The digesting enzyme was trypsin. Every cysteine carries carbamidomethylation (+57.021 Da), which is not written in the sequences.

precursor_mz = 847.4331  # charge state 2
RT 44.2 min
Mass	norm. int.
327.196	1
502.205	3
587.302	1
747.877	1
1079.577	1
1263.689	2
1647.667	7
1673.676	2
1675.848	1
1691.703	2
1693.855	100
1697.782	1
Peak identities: y9 at 1079.577; y11 +AI at 1263.689; b5 at 502.205; precursor at 1693.855
Likeliest peptide: ISDDAIDKDVSFIQK
Confidence: 60%
Neutral mass: 1692.852 Da